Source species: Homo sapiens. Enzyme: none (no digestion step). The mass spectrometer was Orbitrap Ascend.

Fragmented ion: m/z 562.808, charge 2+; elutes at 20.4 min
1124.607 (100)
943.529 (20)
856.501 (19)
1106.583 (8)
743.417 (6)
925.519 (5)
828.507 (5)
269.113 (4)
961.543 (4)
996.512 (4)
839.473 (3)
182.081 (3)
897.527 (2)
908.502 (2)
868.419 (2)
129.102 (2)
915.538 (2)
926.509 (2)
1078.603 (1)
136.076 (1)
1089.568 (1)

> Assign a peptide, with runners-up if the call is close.
KKRNSELSY (prob. 99%)

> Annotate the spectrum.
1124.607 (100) [p]
943.529 (20) [b8]
856.501 (19) [b7]
1106.583 (8) [?]
743.417 (6) [b6]
925.519 (5) [b8-H2O]
828.507 (5) [a7]
269.113 (4) [y2]
961.543 (4) [?]
996.512 (4) [y8]
839.473 (3) [b7-NH3]
182.081 (3) [y1]
897.527 (2) [?]
908.502 (2) [?]
868.419 (2) [y7]
129.102 (2) [?]
915.538 (2) [a8]
926.509 (2) [b8-NH3]
1078.603 (1) [?]
136.076 (1) [immonium Y]
1089.568 (1) [?]

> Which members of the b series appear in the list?
b6, b7 and b8.

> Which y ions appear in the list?
y1, y2, y7 and y8.

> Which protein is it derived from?
Small G protein signaling modulator 3 (SGSM3, Q96HU1), residues 133 to 141.